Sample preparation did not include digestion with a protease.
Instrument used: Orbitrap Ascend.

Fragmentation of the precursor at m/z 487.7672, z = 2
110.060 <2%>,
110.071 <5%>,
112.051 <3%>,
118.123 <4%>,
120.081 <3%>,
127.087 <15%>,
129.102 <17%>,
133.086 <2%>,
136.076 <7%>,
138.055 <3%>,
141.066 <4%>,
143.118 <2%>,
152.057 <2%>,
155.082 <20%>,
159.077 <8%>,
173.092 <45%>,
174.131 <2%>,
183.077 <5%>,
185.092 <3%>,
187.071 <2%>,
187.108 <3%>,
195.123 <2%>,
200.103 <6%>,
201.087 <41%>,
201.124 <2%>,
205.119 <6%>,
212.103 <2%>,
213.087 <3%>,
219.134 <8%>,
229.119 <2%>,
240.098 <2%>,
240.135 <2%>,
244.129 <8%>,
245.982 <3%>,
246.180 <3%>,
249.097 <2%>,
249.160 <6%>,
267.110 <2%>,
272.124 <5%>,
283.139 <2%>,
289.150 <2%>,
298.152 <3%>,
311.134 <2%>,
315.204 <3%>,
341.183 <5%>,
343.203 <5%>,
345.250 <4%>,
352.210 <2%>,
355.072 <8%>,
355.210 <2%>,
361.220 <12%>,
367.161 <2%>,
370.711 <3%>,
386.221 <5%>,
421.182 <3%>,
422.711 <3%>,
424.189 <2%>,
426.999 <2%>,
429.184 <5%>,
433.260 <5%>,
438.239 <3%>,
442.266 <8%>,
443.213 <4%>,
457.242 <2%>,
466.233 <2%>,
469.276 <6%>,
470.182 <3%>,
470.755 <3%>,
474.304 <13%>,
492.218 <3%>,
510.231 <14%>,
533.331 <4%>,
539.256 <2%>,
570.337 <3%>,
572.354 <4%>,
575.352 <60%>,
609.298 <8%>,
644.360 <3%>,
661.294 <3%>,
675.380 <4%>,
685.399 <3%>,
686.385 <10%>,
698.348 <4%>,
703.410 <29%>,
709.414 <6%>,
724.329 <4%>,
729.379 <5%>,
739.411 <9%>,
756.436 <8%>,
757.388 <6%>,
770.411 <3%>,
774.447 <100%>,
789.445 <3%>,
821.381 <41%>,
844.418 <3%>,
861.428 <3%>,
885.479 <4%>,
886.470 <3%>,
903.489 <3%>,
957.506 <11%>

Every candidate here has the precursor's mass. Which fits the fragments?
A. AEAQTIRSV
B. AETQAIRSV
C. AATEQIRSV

A fits best.

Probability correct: 0.99
Annotation:
- y2, 205.119
- y3, 361.220
- y4, 474.304
- y5, 575.352
- y6, 703.410
- y6^2, 352.210
- y7, 774.447
- y8, 903.489
- b2, 201.087
- b3, 272.124
- b7, 770.411
- y2-H2O, 187.108
- y6-H2O, 685.399
- y6-NH3, 686.385
- y7-H2O, 756.436
- y8-H2O, 885.479
- y8-NH3, 886.470
- b2-H2O, 183.077
- a2, 173.092
- a3, 244.129
- int AQ, 200.103